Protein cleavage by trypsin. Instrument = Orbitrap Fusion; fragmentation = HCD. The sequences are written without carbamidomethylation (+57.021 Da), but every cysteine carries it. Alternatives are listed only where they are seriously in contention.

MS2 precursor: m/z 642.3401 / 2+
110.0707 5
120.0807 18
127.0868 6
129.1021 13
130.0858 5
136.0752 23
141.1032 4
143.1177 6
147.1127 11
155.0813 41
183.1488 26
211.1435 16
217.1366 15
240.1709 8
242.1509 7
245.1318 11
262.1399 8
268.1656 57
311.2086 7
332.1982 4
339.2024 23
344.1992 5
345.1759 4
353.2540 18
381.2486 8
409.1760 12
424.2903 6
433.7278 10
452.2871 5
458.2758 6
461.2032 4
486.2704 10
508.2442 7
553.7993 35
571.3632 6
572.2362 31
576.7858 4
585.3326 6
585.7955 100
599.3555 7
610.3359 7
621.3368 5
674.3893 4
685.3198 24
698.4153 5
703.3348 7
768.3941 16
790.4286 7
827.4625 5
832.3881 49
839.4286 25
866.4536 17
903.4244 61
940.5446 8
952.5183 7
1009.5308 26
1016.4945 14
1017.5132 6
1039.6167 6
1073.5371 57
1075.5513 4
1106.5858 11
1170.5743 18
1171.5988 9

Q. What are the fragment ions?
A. imm F = 120.0807; int PG-CO = 127.0868; y1-H2O = 129.1021; y1-NH3 = 130.0858; imm Y = 136.0752; y1 = 147.1127; int PG = 155.0813; a2 = 183.1488; b2 = 211.1435; a3 = 240.1709; int GLA = 242.1509; y2 = 262.1399; b3 = 268.1656; int LAF = 332.1982; int PGLA = 339.2024; y3-CH4SO = 345.1759; a4 = 353.2540; b4 = 381.2486; y3 = 409.1760; a5 = 424.2903; b5 = 452.2871; int PGLAF = 486.2704; y10-CH4SO^2 = 553.7993; a6 = 571.3632; y4 = 572.2362; y10-H2O^2 = 576.7858; y10^2 = 585.7955; b6 = 599.3555; precursor-CH4SO^2 = 610.3359; y5 = 685.3198; y6-CH4SO = 768.3941; y6 = 832.3881; y7-CH4SO = 839.4286; y7 = 903.4244; y9-CH4SO = 1009.5308; y9 = 1073.5371; y10-CH4SO = 1106.5858; y10 = 1170.5743

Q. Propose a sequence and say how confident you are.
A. LPGLAFLYM[Oxidation]DK [almost certain, 99%]

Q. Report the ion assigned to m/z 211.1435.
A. m/z 211.1435 corresponds to b2, i.e. the first 2 residues (LP), charge 1+.

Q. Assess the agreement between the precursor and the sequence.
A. Referenced to the computed m/z of 642.3388, the error is +1.9 ppm.